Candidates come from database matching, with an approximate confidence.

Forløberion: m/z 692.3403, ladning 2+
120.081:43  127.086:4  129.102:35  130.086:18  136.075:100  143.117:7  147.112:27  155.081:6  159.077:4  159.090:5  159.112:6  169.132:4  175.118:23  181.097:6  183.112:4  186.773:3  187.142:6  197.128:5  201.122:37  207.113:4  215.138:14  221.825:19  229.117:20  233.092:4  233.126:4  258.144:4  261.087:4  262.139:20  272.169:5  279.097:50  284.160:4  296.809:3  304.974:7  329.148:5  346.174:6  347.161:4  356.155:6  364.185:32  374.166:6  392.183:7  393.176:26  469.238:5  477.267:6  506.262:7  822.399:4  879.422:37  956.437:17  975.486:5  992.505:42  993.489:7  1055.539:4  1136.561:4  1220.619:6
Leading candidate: YN(+0.98)ILGTNTIMDK
Posterior probability: 99%
Modified residues: deamidation on N2; Chemical formula: C60H98N14O21S; Monoisotopic mass: 1382.6752 Da; Protein: Heterogeneous nuclear ribonucleoprotein U (Hnrnpu, Q8VEK3); Residues: 501-512; Observed mass: 1382.666 Da
Labelled peaks: y1-H2O 129.10, y1-NH3 130.09, immonium Y 136.08, y1 147.11, int(GT) 159.08, int(TI-CO) 187.14, int(TI-H2O) 197.13, int(N(+0.98)I-CO) 201.12, int(TI) 215.14, int(N(+0.98)I) 229.12, b2-H2O 261.09, y2 262.14, b2 279.10, a3 364.19, b3-H2O 374.17, b3 392.18, y3 393.18, y4 506.26, y7 822.40, y8 879.42, y9-NH3 975.49, y9 992.51, y11 1220.62

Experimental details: The sample under study is from Mus musculus. Conditions of this sample: material: male germ cells; fraction: fraction 1. The protease used was trypsin. Setup: Q Exactive HF, HCD.